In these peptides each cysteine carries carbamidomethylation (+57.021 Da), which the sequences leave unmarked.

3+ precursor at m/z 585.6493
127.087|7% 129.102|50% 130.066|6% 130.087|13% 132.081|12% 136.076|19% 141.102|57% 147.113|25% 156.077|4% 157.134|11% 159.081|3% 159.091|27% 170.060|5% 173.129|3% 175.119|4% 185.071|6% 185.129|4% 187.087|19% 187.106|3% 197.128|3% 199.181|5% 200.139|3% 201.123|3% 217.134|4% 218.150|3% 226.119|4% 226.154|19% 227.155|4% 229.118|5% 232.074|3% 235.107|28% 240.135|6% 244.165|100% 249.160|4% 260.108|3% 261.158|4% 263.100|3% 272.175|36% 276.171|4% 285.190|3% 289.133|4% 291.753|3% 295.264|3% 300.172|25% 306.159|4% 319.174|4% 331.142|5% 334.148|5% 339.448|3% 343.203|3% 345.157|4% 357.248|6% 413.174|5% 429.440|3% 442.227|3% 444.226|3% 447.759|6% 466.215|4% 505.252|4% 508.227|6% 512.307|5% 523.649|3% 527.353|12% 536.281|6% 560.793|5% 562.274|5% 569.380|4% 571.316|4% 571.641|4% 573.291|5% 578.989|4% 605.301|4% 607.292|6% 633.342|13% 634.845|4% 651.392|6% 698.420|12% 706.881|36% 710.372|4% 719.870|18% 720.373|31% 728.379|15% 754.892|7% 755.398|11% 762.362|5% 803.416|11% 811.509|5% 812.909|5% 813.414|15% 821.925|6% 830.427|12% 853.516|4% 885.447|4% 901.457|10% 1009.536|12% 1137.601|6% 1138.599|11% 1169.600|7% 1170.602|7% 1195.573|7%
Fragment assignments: a1+ 129.10, y1-NH3+ 130.09, y1+ 147.11, W immonium 159.09, y2-H2O+ 226.15, y2+ 244.17, y3+ 357.25, y7++ 447.76, y9-NH3++ 560.79, y10++ 633.34, y5+ 651.39, y11++ 706.88, b5-H2O+ 728.38, y8+ 1009.54, y9+ 1137.60
Best match: (carb)-LWFKQDDKFFLPK
Confidence: 99%
Precursor error: +3.9 ppm
Explained intensity: 35%
Cleavages seen: 9 of 12
Source protein: Insulin-degrading enzyme (IDE, P14735)
Position in protein: 559-571
Stretches of unproven order: L1-W2, D7-K8

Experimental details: The sample originates from Homo sapiens. Sample conditions: strain: LoVo. Protein cleavage by trypsin. Fragmentation was done with HCD.